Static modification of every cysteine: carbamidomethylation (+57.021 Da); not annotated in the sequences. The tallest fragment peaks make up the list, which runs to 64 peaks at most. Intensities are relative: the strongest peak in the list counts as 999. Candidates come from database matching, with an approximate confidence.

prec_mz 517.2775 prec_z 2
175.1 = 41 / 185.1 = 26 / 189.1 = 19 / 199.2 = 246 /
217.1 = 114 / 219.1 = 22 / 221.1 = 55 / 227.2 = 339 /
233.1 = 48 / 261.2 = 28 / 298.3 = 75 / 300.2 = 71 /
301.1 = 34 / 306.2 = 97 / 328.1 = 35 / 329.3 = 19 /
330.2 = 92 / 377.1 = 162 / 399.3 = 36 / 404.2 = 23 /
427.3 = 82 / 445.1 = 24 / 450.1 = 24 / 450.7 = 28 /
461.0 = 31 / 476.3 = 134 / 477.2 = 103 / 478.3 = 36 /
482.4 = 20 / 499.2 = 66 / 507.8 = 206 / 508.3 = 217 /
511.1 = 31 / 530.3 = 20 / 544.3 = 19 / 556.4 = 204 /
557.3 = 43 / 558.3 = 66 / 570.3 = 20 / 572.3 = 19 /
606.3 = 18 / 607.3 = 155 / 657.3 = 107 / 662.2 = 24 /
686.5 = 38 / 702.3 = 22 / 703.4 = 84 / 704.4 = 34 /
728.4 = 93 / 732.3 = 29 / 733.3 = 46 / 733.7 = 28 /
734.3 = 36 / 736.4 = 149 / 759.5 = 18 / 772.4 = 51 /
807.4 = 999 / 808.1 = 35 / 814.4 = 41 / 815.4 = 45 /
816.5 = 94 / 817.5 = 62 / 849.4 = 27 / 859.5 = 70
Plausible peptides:
1. LIAEMVAMR: 99%
Mods: none; Source protein: Myosin motor domain-containing protein (AB1Y20_007233, A0AB34IVI2); Taxon: Prymnesium parvum; Neutral mass: 1032.540 Da; Order taken from the database: none
Peaks accounted for: {"175.1": "y1", "199.2": "a2", "227.2": "b2", "298.3": "b3", "306.2": "y2", "377.1": "y3", "399.3": "a4", "404.2": "y7(2+)", "427.3": "b4", "476.3": "y4", "508.3": "prec-H2O(2+)", "558.3": "b5", "607.3": "y5", "657.3": "b6", "728.4": "b7", "736.4": "y6", "807.4": "y7", "859.5": "b8"}

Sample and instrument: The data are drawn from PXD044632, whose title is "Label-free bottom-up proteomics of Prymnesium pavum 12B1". The sample material stems from Prymnesium parvum. Digestion enzyme: trypsin. Run on Orbitrap Fusion, fragmented with CID. Fragment masses are of low resolution, good to about 0.5 m/z.